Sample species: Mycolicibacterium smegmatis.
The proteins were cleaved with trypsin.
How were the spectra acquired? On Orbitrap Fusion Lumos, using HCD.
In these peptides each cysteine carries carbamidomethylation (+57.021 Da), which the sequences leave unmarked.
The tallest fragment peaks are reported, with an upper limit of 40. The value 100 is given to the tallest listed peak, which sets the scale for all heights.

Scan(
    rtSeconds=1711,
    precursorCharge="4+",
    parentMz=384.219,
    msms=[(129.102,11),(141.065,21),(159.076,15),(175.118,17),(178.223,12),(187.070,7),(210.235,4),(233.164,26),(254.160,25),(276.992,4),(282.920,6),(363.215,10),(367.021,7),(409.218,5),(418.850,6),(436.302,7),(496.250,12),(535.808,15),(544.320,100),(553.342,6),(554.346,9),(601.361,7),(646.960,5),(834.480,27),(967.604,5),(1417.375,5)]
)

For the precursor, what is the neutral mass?
The m/z less the proton mass (1.00728), all multiplied by 4, is 1532.847 Da.

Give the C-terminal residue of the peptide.
Arginine, R.

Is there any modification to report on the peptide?
No, nothing to report.

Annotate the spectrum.
544.320 = y(9) 2+ | 834.480 = y(7) | 254.160 = PR internal | 175.118 = y(1) | 535.808 = y(9)-NH3 2+ | 159.076 = a(2) | 496.250 = y(4) | 363.215 = y(9) 3+ | 187.070 = b(2) | 409.218 = y(3)

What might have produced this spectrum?
GEFIPRPIKSSFR [0.99]

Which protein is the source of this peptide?
DNA-directed RNA polymerase subunit beta' (rpoC, A0QS66), residues 828 to 840.

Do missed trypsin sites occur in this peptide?
1, C-terminal to K9.

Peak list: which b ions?
b2.

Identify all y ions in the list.
y1, y3, y4, y7 and y9.